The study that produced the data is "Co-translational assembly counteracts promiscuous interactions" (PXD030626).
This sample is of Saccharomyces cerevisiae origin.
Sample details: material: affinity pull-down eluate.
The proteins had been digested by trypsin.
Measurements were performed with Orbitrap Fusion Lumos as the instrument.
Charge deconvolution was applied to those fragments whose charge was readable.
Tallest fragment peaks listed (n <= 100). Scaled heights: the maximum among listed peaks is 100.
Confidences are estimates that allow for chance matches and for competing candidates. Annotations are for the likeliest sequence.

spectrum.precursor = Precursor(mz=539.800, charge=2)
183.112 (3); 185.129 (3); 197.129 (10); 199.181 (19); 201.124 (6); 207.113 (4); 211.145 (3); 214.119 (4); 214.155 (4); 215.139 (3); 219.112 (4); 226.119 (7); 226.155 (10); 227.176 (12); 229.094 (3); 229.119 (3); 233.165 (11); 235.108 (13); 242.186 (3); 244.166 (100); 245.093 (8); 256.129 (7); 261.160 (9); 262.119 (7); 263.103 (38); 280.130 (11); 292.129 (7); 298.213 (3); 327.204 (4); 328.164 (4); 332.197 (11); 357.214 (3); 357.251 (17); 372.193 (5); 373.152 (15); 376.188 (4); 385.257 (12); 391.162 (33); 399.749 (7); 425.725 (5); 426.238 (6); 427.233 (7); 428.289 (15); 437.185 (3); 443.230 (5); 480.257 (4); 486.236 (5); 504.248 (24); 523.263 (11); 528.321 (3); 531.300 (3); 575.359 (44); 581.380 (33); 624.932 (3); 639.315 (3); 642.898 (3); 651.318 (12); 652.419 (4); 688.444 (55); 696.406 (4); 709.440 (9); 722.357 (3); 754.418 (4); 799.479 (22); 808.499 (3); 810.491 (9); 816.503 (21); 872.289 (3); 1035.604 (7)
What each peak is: 244.166 y2 +PK; 357.251 y3 +L; 428.289 y4 +A; 575.359 y5 +F; 688.444 y6 +L; 816.503 y7 +Q; 263.103 b2 +(fo)-AY; 391.162 b3 +Q; 504.248 b4 +L; 651.318 b5 +F; 722.357 b6 +A; 226.155 y2-H2O; 799.479 y7-NH3; 245.093 b2-H2O; 373.152 b3-H2O; 486.236 b4-H2O; 235.108 a2; 185.129 int. AL; 211.145 int. LP; 219.112 int. FA; 233.165 int. LF-CO; 261.160 int. LF; 292.129 int. YQ; 332.197 int. LFA
Peptide call: (fo)-AYQLFALPK 80%
Measured neutral mass: 1077.585 Da